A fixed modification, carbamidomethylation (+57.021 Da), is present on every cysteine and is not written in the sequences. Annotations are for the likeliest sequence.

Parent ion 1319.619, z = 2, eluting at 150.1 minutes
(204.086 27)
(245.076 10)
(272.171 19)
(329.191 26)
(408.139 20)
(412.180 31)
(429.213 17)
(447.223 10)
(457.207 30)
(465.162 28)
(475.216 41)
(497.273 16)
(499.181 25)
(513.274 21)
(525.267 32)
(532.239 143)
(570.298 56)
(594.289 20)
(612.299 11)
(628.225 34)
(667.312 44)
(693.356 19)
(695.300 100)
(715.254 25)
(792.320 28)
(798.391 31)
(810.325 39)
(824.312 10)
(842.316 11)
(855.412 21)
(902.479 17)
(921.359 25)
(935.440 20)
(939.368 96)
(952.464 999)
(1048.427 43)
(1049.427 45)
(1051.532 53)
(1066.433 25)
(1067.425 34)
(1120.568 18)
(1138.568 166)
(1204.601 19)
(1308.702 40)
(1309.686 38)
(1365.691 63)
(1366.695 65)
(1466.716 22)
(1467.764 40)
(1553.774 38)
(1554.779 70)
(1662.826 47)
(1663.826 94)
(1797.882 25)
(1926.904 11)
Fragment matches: 272.171 y2 +PR, 329.191 y3 +G, 513.274 y5 +PS, 570.298 y6 +G, 798.391 y8 +PM, 855.412 y9 +G, 952.464 y10 +P, 1051.532 y11 +V, 1138.568 y12 +S, 1365.691 y15 +GGI, 1553.774 y17 +ST, 935.440 y10-NH3, 475.216 b4-H2O, 532.239 b5-H2O, 695.300 b6-H2O, 810.325 b7-H2O, 939.368 b8-H2O, 245.076 DE internal, 408.139 YDE internal, 465.162 GYDE internal, 499.181 YGYD internal, 1366.695 y15 isotope, 1554.779 y17 isotope
Possible sequences: {"Q[Deamidated]LSYGYDEKSTGGISVPGPMGPSGPR": 0.75, "QLSYGYDEKSTGGISVPGPMGPSGPR at M+1": 0.15}
The 1 Da shift has two readings: isotope or deamidation.
Measured neutral mass: 2637.223 Da

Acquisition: Sample origin: Homo sapiens. Recorded for this sample: material: colon mucosal biopsy (sigmoid colon); clinical group: healthy; treatment: snap frozen; time: 0 min before stabilization; method: label-free nanoLC-MS/MS, Q Exactive Plus, positive HCD. Which fragmentation method? HCD.